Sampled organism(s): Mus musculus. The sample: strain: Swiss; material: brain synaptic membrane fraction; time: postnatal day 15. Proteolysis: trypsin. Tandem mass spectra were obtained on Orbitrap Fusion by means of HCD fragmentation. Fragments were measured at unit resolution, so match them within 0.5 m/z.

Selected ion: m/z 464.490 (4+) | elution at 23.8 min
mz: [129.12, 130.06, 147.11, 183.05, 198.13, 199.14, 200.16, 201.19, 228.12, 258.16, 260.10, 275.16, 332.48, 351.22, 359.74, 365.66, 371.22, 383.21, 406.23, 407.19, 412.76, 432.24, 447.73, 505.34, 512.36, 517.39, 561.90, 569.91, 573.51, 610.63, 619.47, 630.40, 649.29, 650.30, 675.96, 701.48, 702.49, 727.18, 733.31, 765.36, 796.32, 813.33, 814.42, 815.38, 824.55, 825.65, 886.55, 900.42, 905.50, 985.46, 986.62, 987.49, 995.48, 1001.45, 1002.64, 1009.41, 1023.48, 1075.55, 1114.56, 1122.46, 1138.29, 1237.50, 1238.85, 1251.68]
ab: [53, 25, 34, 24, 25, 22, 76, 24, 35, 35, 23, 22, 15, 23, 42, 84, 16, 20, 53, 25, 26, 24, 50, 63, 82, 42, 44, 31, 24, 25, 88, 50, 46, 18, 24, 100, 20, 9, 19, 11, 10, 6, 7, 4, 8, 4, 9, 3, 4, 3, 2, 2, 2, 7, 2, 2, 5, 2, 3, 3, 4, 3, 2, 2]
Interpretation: HVRDKEEEVDLVMQK
Assignment confidence: 99%
Modifications: none
Calculated mass: 1853.9305 Da
Matched intensity: 40%
Cleavages seen: 10 of 14
Residues whose order the peaks leave open: V2-E6
Marked peaks:
619.47 b10++
512.36 b8++
505.34 y4+
129.12 y1-H2O+
406.23 y3+
447.73 b7++
561.90 b9++
147.11 y1+
610.63 y10++ or b10-H2O++
573.51 y14+++
675.96 b11++
275.16 y2+
383.21 b6++
733.31 y6+
765.36 b6+
814.42 y7-H2O+
1023.48 b8+
815.38 y7-H2O+ iso1
1122.46 b9+
1237.50 b10+